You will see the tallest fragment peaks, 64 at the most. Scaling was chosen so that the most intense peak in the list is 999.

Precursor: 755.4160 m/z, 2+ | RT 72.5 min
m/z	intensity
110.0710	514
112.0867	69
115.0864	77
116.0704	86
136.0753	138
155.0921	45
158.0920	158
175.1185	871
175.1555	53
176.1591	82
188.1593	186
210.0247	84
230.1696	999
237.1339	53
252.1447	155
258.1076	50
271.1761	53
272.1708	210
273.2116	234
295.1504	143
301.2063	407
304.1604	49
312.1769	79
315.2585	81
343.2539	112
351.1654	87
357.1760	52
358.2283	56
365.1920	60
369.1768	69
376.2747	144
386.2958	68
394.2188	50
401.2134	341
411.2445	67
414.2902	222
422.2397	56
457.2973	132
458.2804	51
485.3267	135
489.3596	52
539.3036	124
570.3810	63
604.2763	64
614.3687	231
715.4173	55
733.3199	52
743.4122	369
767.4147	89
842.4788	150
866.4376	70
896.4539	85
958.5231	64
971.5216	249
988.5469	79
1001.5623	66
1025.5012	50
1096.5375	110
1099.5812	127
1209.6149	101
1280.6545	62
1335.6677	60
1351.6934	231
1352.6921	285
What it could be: {"(tmt)-ALAEEVEQVHR": 0.99}
Modified residues: a TMT 6/10/11-plex tag on the N-terminus | Elemental formula: C62[13C]4H109N18[15N]O21 | Theoretical neutral mass: 1508.8150 Da | Precursor mass error: +1.6 ppm | Bonds covered: 10 of 10 | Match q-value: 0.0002 | Species: Homo sapiens | Stretches of unproven order: none
Ions assigned:
* 175.1185 = y(1) +R
* 312.1769 = y(2) +H
* 411.2445 = y(3) +V
* 539.3036 = y(4) +Q
* 767.4147 = y(6) +VE
* 896.4539 = y(7) +E
* 1025.5012 = y(8) +E
* 1096.5375 = y(9) +A
* 1209.6149 = y(10) +L
* 301.2063 = b(1) +(tmt)-A
* 414.2902 = b(2) +L
* 485.3267 = b(3) +A
* 614.3687 = b(4) +E
* 743.4122 = b(5) +E
* 842.4788 = b(6) +V
* 971.5216 = b(7) +E
* 1099.5812 = b(8) +Q
* 158.0920 = y(1)-17
* 295.1504 = y(2)-17
* 394.2188 = y(3)-17
* 273.2116 = a(1)
* 386.2958 = a(2)
* 715.4173 = a(5)
* 237.1339 = int VH
* 258.1076 = int EQ
* 357.1760 = int VEQ
* 365.1920 = int QVH
* 110.0710 = imm(H)
* 112.0867 = imm(R-17)
* 230.1696 = intact tag

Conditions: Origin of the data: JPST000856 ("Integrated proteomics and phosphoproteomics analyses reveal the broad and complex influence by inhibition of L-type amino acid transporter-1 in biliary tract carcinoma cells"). Origin (species): Homo sapiens. The sample: strain: KKU-100; material: biliary tract cancer cells; extract: whole proteome. Proteins were cut into peptides with trypsin. Source instrument: Q Exactive.